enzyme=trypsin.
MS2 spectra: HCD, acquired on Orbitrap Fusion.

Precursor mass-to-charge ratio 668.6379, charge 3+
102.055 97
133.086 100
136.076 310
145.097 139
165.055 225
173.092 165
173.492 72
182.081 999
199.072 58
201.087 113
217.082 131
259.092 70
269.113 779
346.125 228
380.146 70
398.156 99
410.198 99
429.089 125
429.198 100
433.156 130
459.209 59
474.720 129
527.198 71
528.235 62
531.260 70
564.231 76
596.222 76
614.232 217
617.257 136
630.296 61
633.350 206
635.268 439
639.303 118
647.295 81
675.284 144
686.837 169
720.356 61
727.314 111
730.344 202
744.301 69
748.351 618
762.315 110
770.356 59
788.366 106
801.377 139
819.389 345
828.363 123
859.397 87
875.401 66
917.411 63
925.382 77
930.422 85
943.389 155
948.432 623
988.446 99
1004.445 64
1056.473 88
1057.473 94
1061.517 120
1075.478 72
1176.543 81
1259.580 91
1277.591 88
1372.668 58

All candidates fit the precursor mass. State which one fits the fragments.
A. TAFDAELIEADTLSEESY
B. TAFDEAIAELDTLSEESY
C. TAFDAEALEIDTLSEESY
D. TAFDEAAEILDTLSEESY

B; TAFDEAIAELDTLSEESY. Matched b and y ions: 14 for A, 18 for B, 16 for C and 16 for D.

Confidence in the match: 99%
Assignments: imm. E 102.055 | imm. Y 136.076 | a2 145.097 | b2 173.092 | y1 182.081 | int. DT-H2O 199.072 | int. EA 201.087 | int. DT 217.082 | int. EE 259.092 | y2 269.113 | int. SEE 346.125 | y3-H2O 380.146 | y3 398.156 | int. DEAI 429.198 | int. SEES 433.156 | int. ELDT 459.209 | y4 527.198 | b5 564.231 | y5-H2O 596.222 | y5 614.232 | b6-H2O 617.257 | b6 635.268 | a7 720.356 | y6 727.314 | b7-H2O 730.344 | b7 748.351 | b8-H2O 801.377 | b8 819.389 | y7 828.363 | y8-H2O 925.382 | b9-H2O 930.422 | y8 943.389 | b9 948.432 | y9 1056.473 | y9+i 1057.473 | b10 1061.517 | b11 1176.543 | b12-H2O 1259.580 | b12 1277.591 | b13-H2O 1372.668